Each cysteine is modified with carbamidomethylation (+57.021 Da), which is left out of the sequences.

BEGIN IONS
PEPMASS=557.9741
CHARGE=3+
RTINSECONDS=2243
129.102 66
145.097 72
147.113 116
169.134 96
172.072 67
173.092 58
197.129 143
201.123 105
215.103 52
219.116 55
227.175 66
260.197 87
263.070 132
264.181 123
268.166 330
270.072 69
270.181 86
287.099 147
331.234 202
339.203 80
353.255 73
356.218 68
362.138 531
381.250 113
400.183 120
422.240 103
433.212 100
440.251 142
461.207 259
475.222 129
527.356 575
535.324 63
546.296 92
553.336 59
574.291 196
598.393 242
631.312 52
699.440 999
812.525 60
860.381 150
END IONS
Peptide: VDM[+15.9949]VLGNDITAPVAIK, probability 0.99
Elemental formula: C73H126N18O24S | Theoretical neutral mass: 1670.8913 Da | Precursor mass error: +5.5 ppm | Bonds covered: 12 of 15 | Source protein: 3-isopropylmalate dehydratase large subunit (leuC, L7VPK0) | Observed mass: 1670.900 Da
Peak assignments: {"y1-H2O": 129.102, "internal TA-CO": 145.097, "y1": 147.113, "internal PV-CO": 169.134, "internal GN": 172.072, "internal TA": 173.092, "internal PV": 197.129, "b2": 215.103, "y2": 260.197, "internal DM[+15.9949]": 263.070, "y5 2+": 264.181, "internal APV": 268.166, "internal VLG": 270.181, "internal GND": 287.099, "y3": 331.234, "internal APVA": 339.203, "b3": 362.138, "internal PVAI": 381.250, "internal LGND": 400.183, "a4": 433.212, "b4": 461.207, "internal DM[+15.9949]VL": 475.222, "y5": 527.356, "a5": 546.296, "b5": 574.291, "y6": 598.393, "b6": 631.312, "y7": 699.440, "y8": 812.525, "b8": 860.381}

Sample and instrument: Sample conditions: organism: SEM1b microbial consortium (Ruminiclostridium thermocellum, Coprothermobacter proteolyticus, Methanothermobacter thermautotrophicus and others); material: cells from culture; medium: spruce cellulose medium; time: 38 h. Protein digestion was performed with trypsin. Precursors were fragmented using HCD; instrument: Q Exactive.